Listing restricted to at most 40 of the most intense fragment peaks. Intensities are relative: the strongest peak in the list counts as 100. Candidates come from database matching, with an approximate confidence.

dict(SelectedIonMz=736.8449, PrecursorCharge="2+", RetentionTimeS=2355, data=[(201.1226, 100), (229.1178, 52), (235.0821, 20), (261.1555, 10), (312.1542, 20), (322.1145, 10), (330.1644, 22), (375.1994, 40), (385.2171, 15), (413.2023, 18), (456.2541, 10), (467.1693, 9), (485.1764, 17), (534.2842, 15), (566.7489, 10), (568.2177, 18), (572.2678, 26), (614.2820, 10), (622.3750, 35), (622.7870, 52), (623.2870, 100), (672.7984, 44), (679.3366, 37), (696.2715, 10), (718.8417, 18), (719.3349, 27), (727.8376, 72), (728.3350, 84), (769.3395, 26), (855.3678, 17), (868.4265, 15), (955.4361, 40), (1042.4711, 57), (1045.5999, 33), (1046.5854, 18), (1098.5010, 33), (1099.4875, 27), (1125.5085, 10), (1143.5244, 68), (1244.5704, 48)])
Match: DLTTSSVEKDNGGK and a sodium ion in place of a proton (+21.982 Da), position not fixed by the fragments
Est. probability: 90%
Close rivals: -
Species: Rattus norvegicus; Measured neutral mass: 1471.675 Da
Peak assignments: 201.1226 a2 | 728.3350 precursor-NH3²⁺ | 727.8376 precursor-H2O²⁺ | 1143.5244 y11 | 1042.4711 y10 | 229.1178 b2 | 622.7870 y12²⁺ | 1244.5704 y12 | 955.4361 y9 | 375.1994 y4 | 679.3366 y13²⁺ | 1098.5010 b10 | 769.3395 y7 | 572.2678 y11²⁺ | 330.1644 b3 | 312.1542 b3-H2O | 413.2023 b4-H2O | 855.3678 b8 | 868.4265 y8 | 614.2820 y12-NH3²⁺ | 1125.5085 y11-H2O | 261.1555 y3

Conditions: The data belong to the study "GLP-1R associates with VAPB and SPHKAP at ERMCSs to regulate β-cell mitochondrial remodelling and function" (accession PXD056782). The sample was taken from Rattus norvegicus. The sample: material: beta cell line (insulinoma cells); extract: anti-FLAG co-immunoprecipitate, on-bead tryptic digest. Digestion protease: trypsin. Acquisition: HCD on Q Exactive.